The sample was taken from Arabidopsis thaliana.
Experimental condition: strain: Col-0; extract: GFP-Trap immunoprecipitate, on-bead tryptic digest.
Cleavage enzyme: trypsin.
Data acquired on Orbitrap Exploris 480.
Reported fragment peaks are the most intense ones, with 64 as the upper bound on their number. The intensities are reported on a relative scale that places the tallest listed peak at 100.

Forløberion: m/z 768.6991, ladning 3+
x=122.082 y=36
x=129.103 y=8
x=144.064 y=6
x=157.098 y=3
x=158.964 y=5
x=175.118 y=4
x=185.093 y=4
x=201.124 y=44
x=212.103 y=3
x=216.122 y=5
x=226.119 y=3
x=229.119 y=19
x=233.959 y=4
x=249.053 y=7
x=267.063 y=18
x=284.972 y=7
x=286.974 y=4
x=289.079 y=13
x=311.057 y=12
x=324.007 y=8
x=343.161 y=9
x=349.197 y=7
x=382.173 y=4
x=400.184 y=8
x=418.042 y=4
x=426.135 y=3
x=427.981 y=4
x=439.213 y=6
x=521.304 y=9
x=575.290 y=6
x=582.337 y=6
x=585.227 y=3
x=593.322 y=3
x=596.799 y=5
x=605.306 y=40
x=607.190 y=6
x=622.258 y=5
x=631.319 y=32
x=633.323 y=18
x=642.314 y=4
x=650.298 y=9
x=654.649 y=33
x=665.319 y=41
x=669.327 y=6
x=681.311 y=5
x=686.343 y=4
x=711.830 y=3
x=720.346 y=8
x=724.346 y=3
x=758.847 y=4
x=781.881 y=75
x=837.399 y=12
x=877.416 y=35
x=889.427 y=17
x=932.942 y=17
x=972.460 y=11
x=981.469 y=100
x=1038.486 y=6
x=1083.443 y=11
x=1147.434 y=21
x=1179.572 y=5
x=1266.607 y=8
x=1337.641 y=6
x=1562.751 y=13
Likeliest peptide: DLNPSSQPQASSSKPSGDQFAR [fairly confident]
Modified residues: none | Molecular formula: C95H150N30O37 | Error: -1.0 ppm | Intensity explained: 54% | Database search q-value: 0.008 | Precursor neutral mass: 2303.075 Da | Order not shown by the fragments: D1-L2, S6-Q7, P8-Q9, S12-K14, P15-A21
Peak annotations: 157.098: internal PS-CO, 175.118: y1, 185.093: internal PS, 201.124: a2, 212.103: internal NP, 226.119: internal QP, 229.119: b2, 343.161: b3, 382.173: y7-NH3++, 400.184: internal PSSQ, 439.213: y8++, 654.649: y19+++, 669.327: y13++, 724.346: y14-H2O++, 781.881: y15++, 837.399: y16-NH3++, 877.416: y8, 889.427: y17++, 932.942: y18++, 972.460: y19-H2O++, 981.469: y19++, 1038.486: b10, 1179.572: y11, 1266.607: y12, 1337.641: y13, 1562.751: y15